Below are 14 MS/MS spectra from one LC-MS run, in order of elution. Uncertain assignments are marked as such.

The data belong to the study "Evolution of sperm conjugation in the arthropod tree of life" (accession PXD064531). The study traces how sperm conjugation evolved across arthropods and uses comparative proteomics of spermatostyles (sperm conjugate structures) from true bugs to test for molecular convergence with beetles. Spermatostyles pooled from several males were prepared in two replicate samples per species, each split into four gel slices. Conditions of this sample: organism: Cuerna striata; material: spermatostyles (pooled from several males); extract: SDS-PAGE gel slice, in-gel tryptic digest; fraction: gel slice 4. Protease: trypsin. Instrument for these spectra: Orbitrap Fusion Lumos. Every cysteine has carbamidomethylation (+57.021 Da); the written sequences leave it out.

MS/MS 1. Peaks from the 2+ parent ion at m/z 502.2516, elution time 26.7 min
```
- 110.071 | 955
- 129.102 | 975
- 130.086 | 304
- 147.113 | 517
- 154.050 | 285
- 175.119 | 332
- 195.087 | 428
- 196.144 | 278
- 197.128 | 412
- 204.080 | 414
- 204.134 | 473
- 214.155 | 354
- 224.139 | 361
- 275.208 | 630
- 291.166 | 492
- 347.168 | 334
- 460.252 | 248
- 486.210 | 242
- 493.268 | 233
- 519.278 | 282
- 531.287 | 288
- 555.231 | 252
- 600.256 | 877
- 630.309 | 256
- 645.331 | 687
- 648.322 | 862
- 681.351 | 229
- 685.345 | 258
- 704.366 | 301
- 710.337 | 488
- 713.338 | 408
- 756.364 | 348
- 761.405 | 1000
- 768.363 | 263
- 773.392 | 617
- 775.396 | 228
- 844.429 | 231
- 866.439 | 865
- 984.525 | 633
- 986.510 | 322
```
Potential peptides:
  HGQYNLSGK, probability 99%
Calculated monoisotopic mass: 1002.4883 Da
Precursor error: +0.4 ppm
Matched peaks:
immonium H 110.071
y1-H2O 129.102
y1-NH3 130.086
y1 147.113
b2 195.087
y2 204.134
y3 291.166
b4 486.210
b5 600.256
y6 681.351
a6 685.345
b6 713.338
y8 866.439

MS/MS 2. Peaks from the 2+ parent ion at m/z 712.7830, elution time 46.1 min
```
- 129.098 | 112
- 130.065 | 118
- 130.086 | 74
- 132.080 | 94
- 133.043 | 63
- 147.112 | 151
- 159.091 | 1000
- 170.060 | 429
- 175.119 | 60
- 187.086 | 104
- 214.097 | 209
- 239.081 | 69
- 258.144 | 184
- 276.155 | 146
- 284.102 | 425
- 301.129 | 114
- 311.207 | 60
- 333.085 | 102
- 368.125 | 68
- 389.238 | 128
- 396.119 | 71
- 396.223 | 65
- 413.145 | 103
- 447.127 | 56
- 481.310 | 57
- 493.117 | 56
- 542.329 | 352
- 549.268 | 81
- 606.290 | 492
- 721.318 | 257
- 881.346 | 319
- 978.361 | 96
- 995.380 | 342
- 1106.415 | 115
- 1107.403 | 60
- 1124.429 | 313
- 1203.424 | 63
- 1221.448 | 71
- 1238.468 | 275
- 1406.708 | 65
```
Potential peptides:
  WNENCDGCLEK, probability 99%
Calculated monoisotopic mass: 1423.5496 Da
Precursor error: +1.3 ppm
Matched peaks:
y1-NH3 130.086
immonium C(cam) 133.043
y1 147.112
immonium W 159.091
y2-H2O 258.144
y2 276.155
b2-NH3 284.102
b2 301.129
int(CDG) 333.085
y3 389.238
b3-NH3 413.145
int(NCDG) 447.127
int(CDGC) 493.117
y4 549.268
y5 606.290
y6 721.318
y7 881.346
y8-NH3 978.361
y8 995.380
y9-H2O 1106.415
y9-NH3 1107.403
y9 1124.429
y10-NH3 1221.448
y10 1238.468

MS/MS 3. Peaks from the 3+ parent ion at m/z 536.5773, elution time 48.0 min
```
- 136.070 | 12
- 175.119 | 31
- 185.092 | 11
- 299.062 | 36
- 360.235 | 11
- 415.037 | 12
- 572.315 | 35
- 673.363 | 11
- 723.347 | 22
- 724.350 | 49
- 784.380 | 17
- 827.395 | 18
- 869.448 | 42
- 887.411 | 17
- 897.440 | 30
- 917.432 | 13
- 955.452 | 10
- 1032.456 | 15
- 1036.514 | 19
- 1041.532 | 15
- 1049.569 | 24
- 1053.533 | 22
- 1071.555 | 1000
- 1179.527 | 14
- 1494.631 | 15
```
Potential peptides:
  IGEEFDDETPDGRK, probability 90%
Calculated monoisotopic mass: 1606.7111 Da
Precursor error: -0.6 ppm
Matched peaks:
y3 360.235
y5 572.315
y6 673.363
y8 917.432
y9 1032.456
y10 1179.527
y13 1494.631

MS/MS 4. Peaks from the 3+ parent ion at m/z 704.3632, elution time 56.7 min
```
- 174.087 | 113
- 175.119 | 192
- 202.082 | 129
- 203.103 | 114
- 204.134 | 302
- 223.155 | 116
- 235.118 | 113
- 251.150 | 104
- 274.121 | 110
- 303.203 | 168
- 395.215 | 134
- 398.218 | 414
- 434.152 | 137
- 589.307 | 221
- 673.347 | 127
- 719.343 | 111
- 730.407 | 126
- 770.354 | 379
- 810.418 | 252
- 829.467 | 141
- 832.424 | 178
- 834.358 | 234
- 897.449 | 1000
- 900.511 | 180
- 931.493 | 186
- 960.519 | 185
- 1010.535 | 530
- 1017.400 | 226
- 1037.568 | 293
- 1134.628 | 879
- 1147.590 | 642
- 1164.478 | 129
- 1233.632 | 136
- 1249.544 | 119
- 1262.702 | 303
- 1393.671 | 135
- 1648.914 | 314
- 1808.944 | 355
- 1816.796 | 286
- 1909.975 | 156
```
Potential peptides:
  NSTCCIIKPHAVQEGLVGK, probability 99%
Calculated monoisotopic mass: 2110.0663 Da
Precursor error: +0.7 ppm
Matched peaks:
a2 174.087
b2 202.082
y2 204.134
y3 303.203
int(CCI) 434.152
y7 730.407
y8 829.467
y9 900.511
y10 1037.568
y11 1134.628
y12 1262.702
y15 1648.914
y16 1808.944
y17 1909.975

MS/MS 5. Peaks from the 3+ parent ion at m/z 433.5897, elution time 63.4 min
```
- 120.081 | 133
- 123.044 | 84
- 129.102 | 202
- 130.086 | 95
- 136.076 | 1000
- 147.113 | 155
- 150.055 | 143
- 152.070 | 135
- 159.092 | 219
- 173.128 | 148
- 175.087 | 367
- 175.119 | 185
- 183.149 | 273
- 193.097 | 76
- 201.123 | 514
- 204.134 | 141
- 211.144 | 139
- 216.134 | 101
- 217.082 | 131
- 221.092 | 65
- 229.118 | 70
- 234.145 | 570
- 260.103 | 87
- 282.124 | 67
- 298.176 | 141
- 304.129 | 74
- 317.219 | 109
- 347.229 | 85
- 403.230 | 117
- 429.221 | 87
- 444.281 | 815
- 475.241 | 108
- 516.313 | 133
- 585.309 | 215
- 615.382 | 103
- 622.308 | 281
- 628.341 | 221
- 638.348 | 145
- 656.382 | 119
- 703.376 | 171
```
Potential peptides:
  RAGSGVGVVLLDR, probability 90%
Calculated monoisotopic mass: 1297.7466 Da
Precursor error: +0.5 ppm
Matched peaks:
y1 175.119
y3 403.230
b5 429.221
y4 516.313
b7 585.309
y5 615.382

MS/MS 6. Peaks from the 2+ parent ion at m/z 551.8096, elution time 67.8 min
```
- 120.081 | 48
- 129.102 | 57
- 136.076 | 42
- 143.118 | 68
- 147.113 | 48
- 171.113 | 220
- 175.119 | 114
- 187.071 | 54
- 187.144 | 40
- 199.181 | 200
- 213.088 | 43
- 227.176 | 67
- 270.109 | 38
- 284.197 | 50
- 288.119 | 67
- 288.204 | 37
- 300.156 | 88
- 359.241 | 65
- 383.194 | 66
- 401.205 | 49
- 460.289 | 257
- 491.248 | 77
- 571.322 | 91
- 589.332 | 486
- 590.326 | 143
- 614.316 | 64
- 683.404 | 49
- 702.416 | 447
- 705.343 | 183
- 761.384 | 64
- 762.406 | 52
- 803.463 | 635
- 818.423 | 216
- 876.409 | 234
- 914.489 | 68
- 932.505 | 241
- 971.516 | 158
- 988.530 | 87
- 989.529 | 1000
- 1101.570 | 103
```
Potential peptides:
  LGETLETALR, probability 99%
Calculated monoisotopic mass: 1101.6030 Da
Precursor error: +1.5 ppm
Matched peaks:
a2 143.118
b2 171.113
y1 175.119
int(GE) 187.071
int(GET-H2O) 270.109
int(GET) 288.119
y2 288.204
b3 300.156
y3 359.241
b4-H2O 383.194
b4 401.205
y4 460.289
y5-H2O 571.322
y5 589.332
y6 702.416
y7 803.463
y8-H2O 914.489
y8 932.505
y9-H2O 971.516
y9 989.529

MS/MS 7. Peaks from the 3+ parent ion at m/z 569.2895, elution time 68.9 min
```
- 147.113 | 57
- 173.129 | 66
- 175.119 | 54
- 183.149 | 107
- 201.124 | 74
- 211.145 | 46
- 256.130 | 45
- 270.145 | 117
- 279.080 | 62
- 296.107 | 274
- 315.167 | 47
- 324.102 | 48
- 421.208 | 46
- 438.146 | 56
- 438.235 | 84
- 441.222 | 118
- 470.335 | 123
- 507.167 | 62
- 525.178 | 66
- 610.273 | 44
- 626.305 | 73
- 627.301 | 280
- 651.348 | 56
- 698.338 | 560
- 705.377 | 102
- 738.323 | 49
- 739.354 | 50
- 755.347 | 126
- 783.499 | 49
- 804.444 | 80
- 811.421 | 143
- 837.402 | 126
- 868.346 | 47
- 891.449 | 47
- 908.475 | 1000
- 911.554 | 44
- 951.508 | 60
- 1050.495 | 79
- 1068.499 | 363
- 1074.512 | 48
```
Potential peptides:
  HFINNEFVDSIDKK, probability 90%
Calculated monoisotopic mass: 1704.8471 Da
Precursor error: -0.3 ppm
Matched peaks:
y1 147.113
b5 626.305
y6 705.377
b6-NH3 738.323
b6 755.347
y7 804.444
y8 951.508
Probable co-eluting peptide: CYNSLCPIAWHER, 3+, precursor 569.26. Ions: y1 175.119, b2 324.102, b3 438.146, y3 441.222, b4 525.178, y4 627.301, y5 698.338, y6 811.421, y7 908.475, y8 1068.499

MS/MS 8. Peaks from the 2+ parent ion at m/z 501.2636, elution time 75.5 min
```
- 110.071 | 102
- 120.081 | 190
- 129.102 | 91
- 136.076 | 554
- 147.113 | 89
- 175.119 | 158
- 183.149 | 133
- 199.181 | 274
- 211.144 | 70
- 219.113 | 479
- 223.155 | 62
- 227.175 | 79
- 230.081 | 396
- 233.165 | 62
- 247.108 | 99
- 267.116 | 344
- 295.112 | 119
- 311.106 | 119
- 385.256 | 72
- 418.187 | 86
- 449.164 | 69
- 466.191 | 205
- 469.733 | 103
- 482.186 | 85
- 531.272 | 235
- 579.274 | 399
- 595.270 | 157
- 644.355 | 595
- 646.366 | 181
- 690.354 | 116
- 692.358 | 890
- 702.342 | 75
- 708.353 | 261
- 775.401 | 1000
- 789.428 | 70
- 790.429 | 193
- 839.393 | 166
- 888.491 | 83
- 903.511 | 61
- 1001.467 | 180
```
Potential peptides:
  HLVWDFGK, probability 60%
Matched peaks:
immonium H 110.071
immonium F 120.081
y1-H2O 129.102
y1 147.113
a2 223.155
Probable co-eluting peptide: YM[+15.9949]LLCMR, 2+, precursor 501.73. Ions: y1 175.119, b2 311.106, y3 466.191, y4 579.274, y5 692.358, y6 839.393

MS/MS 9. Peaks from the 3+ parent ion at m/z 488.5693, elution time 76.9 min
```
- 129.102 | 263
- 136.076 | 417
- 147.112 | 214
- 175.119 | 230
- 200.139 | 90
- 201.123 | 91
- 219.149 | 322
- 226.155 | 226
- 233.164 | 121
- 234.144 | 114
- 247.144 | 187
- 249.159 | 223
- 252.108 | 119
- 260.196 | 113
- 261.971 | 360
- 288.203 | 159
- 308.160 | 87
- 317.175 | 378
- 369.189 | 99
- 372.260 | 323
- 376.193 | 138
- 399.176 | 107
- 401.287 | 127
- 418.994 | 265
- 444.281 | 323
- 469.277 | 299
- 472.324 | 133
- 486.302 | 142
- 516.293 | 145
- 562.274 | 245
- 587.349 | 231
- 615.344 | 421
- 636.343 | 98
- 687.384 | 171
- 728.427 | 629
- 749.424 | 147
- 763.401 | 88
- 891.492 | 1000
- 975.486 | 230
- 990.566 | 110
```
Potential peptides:
  NHFFDSEDALLR, probability 90%
Calculated monoisotopic mass: 1462.6841 Da
Precursor error: +1.3 ppm
Matched peaks:
y1 175.119
b2 252.108
y2 288.203
b3 399.176
y3 401.287
y4 472.324
y5 587.349

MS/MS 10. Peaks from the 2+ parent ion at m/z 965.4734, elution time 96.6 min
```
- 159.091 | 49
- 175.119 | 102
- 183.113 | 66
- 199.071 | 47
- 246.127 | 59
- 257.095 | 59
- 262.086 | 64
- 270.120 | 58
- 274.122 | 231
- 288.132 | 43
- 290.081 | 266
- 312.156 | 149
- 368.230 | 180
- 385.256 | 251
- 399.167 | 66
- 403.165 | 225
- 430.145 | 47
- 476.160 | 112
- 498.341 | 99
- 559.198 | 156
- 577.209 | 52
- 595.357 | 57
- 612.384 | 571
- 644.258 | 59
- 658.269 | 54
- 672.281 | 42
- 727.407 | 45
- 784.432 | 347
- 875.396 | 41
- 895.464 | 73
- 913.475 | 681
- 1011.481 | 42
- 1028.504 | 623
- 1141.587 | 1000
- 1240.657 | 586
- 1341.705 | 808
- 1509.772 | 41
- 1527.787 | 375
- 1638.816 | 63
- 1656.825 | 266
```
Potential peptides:
  ICEWTVLDEGDNLPIR, probability 99%
Calculated monoisotopic mass: 1928.9302 Da
Precursor error: +1.1 ppm
Matched peaks:
immonium W 159.091
y1 175.119
a2 246.127
int(CE-CO) 262.086
b2 274.122
int(WT) 288.132
int(CE) 290.081
y3-NH3 368.230
y3 385.256
b3 403.165
int(CEW) 476.160
y4 498.341
int(CEWT) 577.209
y5-NH3 595.357
y5 612.384
b5-H2O 672.281
y6 727.407
y7 784.432
y8-H2O 895.464
y8 913.475
y9-NH3 1011.481
y9 1028.504
y10 1141.587
y11 1240.657
y12 1341.705
y13-H2O 1509.772
y13 1527.787
y14-H2O 1638.816
y14 1656.825

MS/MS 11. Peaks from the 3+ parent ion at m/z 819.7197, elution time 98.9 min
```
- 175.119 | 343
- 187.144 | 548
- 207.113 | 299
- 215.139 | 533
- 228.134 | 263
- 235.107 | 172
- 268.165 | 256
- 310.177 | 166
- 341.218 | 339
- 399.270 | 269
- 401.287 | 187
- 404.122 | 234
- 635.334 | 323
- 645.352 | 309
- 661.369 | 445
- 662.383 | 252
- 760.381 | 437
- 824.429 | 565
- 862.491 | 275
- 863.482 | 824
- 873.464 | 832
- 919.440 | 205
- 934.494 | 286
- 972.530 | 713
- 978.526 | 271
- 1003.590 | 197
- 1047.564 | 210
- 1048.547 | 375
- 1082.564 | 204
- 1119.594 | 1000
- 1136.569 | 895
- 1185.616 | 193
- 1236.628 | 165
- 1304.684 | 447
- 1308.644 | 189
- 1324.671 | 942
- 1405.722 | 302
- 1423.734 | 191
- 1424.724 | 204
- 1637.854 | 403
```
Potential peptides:
  ATLEQLCQDVVDNM[+15.9949]YGGGMIVK, probability 60%
Matched peaks:
b3-H2O 268.165
y7 661.369
y8 824.429

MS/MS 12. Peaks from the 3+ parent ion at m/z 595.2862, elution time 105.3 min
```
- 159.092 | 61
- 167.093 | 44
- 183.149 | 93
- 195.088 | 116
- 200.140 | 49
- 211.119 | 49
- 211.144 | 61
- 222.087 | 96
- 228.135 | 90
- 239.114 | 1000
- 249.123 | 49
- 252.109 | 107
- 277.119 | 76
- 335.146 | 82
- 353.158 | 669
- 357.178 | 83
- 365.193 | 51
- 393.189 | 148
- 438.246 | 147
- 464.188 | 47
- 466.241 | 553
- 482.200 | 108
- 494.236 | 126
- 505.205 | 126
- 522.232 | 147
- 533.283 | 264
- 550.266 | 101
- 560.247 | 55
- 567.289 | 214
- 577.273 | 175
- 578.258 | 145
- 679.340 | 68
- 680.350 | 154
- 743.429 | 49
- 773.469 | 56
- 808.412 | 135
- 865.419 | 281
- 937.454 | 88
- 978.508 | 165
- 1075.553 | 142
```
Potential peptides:
  FELSSPWEQFPNFR, probability 90%
Calculated monoisotopic mass: 1782.8366 Da
Precursor error: +0.1 ppm
Matched peaks:
immonium W 159.092
a2 249.123
b2 277.119
y4 533.283
y5 680.350
y6 808.412
y7 937.454

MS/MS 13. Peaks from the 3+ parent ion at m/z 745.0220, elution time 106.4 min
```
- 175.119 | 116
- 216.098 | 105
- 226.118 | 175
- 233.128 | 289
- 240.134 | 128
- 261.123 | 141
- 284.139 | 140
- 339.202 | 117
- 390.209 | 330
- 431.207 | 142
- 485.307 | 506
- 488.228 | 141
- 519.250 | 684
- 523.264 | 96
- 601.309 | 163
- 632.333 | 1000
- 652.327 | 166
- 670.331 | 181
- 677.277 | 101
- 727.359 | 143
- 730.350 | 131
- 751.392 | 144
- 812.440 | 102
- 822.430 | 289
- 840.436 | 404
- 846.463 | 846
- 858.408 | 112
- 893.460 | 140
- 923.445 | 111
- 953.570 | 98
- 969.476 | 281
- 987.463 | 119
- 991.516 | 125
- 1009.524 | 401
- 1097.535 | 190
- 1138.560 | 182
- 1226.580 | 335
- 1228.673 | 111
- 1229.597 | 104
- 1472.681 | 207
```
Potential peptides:
  NTVFLENMEDFAAVNEVYK, probability 90%
Calculated monoisotopic mass: 2232.0409 Da
Precursor error: +1.5 ppm
Matched peaks:
b2 216.098
y5 652.327
y6 751.392
y7 822.430
y8 893.460

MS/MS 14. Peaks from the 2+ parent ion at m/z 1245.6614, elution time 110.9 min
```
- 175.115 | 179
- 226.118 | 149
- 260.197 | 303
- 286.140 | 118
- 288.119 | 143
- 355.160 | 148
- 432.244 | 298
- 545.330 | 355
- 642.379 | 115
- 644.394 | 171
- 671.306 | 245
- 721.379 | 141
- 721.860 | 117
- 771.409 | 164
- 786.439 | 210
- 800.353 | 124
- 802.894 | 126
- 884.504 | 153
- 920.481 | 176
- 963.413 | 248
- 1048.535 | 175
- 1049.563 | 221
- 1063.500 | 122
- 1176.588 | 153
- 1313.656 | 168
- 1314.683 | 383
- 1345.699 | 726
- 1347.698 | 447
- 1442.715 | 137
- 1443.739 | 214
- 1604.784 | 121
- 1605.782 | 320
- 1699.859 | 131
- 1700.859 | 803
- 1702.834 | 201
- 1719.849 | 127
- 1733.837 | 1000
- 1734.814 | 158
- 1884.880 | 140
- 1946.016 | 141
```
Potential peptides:
  KLSEALELYEHQYEIVLGDLK, probability 99%
Calculated monoisotopic mass: 2489.3054 Da
Precursor error: +1.2 ppm
Matched peaks:
y2 260.197
int(LGD) 286.140
int(SEA) 288.119
y4 432.244
y5 545.330
b6 642.379
y6 644.394
b12²⁺ 721.379
b7 771.409
b13²⁺ 802.894
b8 884.504
b18-H2O²⁺ 1049.563
b10 1176.588
b11 1313.656
y11 1314.683
y12 1443.739
b13 1604.784
y14-NH3 1702.834
b14 1733.837
b16 1946.016